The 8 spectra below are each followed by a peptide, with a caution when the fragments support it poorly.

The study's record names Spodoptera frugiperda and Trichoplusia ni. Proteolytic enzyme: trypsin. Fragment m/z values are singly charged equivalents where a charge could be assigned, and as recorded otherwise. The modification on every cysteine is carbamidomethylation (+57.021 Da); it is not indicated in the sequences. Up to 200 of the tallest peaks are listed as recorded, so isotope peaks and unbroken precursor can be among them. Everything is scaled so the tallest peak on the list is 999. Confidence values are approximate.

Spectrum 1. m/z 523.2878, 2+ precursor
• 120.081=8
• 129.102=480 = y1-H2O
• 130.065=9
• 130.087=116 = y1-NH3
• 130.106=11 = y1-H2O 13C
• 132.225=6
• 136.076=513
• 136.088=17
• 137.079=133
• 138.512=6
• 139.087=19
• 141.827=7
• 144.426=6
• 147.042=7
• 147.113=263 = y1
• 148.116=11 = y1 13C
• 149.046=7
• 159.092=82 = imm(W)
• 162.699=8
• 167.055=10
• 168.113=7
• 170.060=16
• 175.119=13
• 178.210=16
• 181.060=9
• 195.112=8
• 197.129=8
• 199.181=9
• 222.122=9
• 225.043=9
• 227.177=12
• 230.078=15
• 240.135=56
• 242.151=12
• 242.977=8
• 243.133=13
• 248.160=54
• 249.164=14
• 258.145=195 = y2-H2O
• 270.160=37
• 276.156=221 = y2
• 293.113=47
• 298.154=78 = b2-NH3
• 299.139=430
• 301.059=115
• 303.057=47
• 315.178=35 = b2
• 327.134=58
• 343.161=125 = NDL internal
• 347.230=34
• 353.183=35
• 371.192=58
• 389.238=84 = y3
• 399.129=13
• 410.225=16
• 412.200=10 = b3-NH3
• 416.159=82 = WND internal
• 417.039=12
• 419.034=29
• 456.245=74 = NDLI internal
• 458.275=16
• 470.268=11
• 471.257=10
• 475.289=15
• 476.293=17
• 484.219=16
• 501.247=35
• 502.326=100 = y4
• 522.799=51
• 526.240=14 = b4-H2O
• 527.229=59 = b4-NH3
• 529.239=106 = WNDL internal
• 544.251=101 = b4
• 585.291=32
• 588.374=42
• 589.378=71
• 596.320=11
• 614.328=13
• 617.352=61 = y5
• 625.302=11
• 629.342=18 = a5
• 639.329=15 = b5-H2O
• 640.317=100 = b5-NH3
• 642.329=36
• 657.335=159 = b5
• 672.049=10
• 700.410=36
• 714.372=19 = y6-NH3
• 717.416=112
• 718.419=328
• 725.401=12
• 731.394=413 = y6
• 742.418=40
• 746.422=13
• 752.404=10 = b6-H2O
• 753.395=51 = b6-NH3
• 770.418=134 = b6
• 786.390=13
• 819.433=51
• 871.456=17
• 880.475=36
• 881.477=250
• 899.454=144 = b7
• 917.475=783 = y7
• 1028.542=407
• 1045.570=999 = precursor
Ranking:
* KWNDLIEK, very strong, 99%
Modifications: none; Formula: C48H76N12O14; Calculated monoisotopic mass: 1044.5604 Da; Matched intensity: 58%

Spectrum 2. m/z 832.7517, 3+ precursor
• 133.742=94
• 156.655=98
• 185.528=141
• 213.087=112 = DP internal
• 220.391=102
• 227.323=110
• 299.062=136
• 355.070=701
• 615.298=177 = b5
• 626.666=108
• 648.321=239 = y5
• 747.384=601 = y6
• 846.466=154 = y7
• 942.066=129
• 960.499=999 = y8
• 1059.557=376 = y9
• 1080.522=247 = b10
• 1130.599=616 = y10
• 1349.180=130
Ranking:
* EKLEDPDPGVQSAAVNVVCELAR, strong, 90%
Modifications: only the fixed ones; Formula: C105H174N30O38S; Calculated monoisotopic mass: 2495.2326 Da; Matched intensity: 67%

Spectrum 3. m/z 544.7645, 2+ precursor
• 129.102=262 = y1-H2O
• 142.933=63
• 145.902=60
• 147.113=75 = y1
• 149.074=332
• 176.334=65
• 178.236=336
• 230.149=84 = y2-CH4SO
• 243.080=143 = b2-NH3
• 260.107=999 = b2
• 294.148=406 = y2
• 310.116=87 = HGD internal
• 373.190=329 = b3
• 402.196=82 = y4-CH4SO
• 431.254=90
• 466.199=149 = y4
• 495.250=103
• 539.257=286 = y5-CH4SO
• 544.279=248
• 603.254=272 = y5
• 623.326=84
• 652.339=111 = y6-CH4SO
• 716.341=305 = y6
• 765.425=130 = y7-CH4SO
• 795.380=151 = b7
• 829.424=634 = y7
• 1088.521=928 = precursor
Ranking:
* MQILHGDM(+15.99)K, very strong, 99%
Modifications: oxidation on M8; Formula: C45H77N13O14S2; Calculated monoisotopic mass: 1087.5154 Da; Matched intensity: 80%

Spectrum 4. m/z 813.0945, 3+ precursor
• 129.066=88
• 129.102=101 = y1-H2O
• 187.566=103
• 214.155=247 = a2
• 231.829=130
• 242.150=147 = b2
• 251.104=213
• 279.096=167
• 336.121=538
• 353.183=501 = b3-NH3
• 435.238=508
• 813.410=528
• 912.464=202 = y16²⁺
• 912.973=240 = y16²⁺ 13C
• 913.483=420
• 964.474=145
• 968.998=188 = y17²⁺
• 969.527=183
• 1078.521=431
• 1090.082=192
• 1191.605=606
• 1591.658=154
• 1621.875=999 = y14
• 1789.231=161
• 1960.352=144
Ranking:
* QIQMLAMPALRPEQIAQQQDK, weak, 60%

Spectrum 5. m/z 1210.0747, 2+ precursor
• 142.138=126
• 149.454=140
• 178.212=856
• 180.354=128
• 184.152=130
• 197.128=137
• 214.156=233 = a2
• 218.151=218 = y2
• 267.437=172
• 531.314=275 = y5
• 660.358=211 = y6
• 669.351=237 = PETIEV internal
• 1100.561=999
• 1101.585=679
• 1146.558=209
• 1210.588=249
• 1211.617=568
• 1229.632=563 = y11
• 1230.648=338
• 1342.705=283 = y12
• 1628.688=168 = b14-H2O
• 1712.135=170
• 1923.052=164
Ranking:
* QLAEETEM(+15.99)EIEPETIEVVDAK, strong, 90%
Modifications: oxidation on M8; Formula: C102H167N23O42S; Calculated monoisotopic mass: 2418.1360 Da; Matched intensity: 30%

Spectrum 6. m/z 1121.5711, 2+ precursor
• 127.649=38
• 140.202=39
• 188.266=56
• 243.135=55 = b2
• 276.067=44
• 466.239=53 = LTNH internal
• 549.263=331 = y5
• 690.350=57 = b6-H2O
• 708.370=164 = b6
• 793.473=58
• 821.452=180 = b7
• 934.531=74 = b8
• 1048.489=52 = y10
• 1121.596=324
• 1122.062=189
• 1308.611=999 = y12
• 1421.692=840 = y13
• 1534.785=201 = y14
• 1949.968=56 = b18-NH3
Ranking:
* EILTNHILPYAAELDGESTR, strong, 90%
Modifications: none; Formula: C98H156N26O34; Calculated monoisotopic mass: 2241.1277 Da; Matched intensity: 80%

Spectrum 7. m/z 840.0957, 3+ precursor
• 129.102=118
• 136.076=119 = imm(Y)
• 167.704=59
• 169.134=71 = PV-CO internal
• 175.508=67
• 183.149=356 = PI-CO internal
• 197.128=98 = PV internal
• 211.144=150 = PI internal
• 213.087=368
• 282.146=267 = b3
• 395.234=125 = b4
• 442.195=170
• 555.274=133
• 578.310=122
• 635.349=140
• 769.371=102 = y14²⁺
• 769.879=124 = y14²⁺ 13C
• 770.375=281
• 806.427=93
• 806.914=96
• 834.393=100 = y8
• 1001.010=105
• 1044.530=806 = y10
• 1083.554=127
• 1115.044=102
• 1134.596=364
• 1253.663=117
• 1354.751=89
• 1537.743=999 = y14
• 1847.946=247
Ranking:
* (+42.01)-AAPIYNPVIPCVHPIPGGMYPGR, weak, 60%

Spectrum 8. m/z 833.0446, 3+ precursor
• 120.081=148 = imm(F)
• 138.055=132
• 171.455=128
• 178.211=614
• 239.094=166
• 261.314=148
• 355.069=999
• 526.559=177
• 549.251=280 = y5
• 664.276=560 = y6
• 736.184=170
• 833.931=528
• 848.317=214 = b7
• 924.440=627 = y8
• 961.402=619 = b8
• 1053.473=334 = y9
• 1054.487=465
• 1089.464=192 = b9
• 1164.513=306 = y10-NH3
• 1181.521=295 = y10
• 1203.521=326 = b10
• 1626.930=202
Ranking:
* AM(+15.99)EFHDTLQNLQEFLDSAEDK, strong, 90%
Modifications: oxidation on M2; Formula: C107H161N27O40S; Calculated monoisotopic mass: 2496.1115 Da; Matched intensity: 51%